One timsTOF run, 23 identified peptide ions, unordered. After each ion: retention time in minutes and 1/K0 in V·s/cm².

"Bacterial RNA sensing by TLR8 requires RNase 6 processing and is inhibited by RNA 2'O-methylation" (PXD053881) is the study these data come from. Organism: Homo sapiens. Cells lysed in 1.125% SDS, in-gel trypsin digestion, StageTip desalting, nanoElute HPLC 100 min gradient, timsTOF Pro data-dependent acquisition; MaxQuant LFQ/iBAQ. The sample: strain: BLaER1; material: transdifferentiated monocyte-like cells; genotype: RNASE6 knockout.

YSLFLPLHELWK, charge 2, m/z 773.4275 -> 1/K0 1.072, RT 85.4 min
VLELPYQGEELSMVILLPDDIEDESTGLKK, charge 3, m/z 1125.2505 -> 1/K0 1.100, RT 91.4 min
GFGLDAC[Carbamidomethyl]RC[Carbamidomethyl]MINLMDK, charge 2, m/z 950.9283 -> 1/K0 1.105, RT 64.6 min
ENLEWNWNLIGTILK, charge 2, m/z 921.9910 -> 1/K0 1.150, RT 93.6 min
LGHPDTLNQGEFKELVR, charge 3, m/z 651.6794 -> 1/K0 0.910, RT 47.5 min
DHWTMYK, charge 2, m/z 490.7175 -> 1/K0 0.816, RT 20.1 min
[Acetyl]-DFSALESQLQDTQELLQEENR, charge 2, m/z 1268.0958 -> 1/K0 1.279, RT 91.6 min
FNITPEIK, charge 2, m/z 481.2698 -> 1/K0 0.810, RT 47.4 min
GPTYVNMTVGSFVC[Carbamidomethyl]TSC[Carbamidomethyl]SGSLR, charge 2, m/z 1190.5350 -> 1/K0 1.237, RT 74.3 min
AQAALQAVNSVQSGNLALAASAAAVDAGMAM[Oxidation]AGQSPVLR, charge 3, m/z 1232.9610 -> 1/K0 1.439, RT 88.6 min
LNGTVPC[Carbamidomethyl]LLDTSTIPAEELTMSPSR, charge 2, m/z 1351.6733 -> 1/K0 1.351, RT 84.7 min
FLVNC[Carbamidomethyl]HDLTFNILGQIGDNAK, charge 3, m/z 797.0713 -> 1/K0 0.927, RT 85.2 min
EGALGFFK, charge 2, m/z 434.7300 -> 1/K0 0.761, RT 55.0 min
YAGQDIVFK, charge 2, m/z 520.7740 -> 1/K0 0.866, RT 38.9 min
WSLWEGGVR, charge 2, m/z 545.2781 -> 1/K0 0.835, RT 65.8 min
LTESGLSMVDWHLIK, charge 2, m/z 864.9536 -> 1/K0 1.181, RT 75.5 min
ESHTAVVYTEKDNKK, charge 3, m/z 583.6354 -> 1/K0 0.845, RT 4.4 min
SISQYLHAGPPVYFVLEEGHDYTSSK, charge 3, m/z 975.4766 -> 1/K0 1.029, RT 79.6 min
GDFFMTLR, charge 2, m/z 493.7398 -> 1/K0 0.821, RT 66.6 min
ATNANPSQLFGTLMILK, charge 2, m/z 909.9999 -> 1/K0 1.127, RT 88.0 min
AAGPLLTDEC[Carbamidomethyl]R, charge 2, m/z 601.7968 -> 1/K0 0.894, RT 26.4 min
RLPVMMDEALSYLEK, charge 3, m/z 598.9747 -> 1/K0 0.900, RT 84.1 min
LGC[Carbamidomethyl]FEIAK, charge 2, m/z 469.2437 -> 1/K0 0.803, RT 37.8 min